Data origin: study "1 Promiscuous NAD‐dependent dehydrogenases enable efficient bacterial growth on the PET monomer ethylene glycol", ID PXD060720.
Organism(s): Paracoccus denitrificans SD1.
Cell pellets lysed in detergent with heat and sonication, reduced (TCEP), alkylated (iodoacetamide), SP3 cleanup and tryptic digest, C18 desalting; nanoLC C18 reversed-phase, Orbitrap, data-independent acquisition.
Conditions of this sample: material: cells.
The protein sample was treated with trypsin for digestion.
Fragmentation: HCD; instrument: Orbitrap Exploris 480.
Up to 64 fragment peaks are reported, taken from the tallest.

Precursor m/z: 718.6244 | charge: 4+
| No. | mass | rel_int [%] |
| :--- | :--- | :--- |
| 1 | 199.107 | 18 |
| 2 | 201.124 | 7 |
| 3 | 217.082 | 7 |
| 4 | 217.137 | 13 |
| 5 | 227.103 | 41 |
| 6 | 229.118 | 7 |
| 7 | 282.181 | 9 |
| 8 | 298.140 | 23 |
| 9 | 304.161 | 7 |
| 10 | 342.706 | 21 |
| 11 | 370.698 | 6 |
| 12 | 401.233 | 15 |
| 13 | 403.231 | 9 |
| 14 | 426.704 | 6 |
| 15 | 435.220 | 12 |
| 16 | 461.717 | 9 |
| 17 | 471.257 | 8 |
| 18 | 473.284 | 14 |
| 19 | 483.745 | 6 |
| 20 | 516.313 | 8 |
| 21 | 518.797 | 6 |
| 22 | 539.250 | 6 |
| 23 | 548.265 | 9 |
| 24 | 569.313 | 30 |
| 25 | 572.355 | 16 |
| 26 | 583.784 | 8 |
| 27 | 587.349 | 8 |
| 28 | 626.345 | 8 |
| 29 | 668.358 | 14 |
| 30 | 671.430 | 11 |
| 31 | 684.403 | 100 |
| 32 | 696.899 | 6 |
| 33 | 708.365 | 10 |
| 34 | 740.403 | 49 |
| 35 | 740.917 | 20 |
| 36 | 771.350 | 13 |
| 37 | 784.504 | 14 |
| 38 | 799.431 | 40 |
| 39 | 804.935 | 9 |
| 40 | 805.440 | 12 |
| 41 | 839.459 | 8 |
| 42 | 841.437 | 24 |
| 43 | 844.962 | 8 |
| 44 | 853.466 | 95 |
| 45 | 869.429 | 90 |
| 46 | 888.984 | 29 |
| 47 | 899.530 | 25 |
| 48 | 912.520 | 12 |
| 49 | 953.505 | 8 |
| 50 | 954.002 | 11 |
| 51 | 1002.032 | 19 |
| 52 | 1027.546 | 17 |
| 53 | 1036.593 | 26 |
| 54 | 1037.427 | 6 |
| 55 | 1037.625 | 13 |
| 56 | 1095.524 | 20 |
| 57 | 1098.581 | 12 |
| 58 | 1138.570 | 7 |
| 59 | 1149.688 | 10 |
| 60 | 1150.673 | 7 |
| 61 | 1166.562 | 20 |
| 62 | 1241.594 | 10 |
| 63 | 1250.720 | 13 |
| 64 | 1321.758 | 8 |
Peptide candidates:
1. MIRPAGNEPEAPESAATLHDLVVGQLR	very strong
Chemical formula: C123H203N37O40S; Calculated monoisotopic mass: 2870.4709 Da; Precursor mass error: -0.8 ppm; Explained intensity: 60%; Cleavages seen: 16 of 26; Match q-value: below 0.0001; From protein: Transcriptional regulator, GntR family (Pden_4617, A1BAY6); Position in protein: 1-27; Taxon: Paracoccus denitrificans; Order taken from the database: M1-R3, P4-G6, E13-S14, T17-L18, L21-V22, G24-R27
Annotation:
y4 473.284
y5 572.355
y7 784.504
y8 899.530
y9 1036.593
y9++ 518.797
y11 1250.720
y12 1321.758
y13++ 696.899
y15++ 804.935
y16++ 853.466
y17++ 888.984
y18++ 953.505
y19++ 1002.032
y19+++ 668.358
b3 401.233
b6 626.345
b7++ 370.698
b8 869.429
b8++ 435.220
b9++ 483.745
b10 1095.524
b10++ 548.265
b11 1166.562
b11++ 583.784
y16-NH3++ 844.962
b8-NH3++ 426.704
a2 217.137
a8 841.437
a11 1138.570
internal EP-CO 199.107
internal DL-CO 201.124
internal ES 217.082
internal EP 227.103
internal DL 229.118
internal PEA 298.140
y15++ isotope 805.440
y18++ isotope 954.002